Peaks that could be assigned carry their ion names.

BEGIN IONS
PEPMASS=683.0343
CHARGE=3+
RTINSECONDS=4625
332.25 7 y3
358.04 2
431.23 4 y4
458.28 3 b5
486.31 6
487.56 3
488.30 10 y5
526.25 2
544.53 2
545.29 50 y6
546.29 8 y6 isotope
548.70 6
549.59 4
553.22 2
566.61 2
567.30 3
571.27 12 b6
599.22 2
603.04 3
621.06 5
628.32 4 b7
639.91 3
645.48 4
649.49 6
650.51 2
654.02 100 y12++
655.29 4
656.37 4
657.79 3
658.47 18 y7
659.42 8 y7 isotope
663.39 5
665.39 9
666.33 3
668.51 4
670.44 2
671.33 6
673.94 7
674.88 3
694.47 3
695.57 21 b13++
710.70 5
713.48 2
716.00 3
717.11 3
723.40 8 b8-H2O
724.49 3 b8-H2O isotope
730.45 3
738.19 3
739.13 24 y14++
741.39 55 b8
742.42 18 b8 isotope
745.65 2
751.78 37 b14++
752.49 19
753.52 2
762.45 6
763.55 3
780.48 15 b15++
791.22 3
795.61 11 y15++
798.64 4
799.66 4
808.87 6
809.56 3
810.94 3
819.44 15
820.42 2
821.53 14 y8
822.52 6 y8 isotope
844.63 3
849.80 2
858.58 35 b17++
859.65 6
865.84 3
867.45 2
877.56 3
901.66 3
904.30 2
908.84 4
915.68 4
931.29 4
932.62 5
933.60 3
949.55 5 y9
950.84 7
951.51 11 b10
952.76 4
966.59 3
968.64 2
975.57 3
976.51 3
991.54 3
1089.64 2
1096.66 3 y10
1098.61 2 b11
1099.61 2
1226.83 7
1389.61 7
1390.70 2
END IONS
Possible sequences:
1. AAADEIGLPLFQYLGGVNAK (0.99)
PTMs: none
Formula: C94H147N23O28
Calculated mass: 2046.0786 Da
Precursor mass error: +1.2 ppm
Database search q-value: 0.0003
Species: Clostridioides difficile
Precursor neutral mass: 2046.081 Da

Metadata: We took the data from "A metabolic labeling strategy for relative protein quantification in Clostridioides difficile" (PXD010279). The sample comes from Clostridioides difficile 630. The protein sample was treated with trypsin for digestion. These are CID spectra acquired on LTQ Orbitrap Velos. MS2 resolution: low (0.5 m/z tolerance).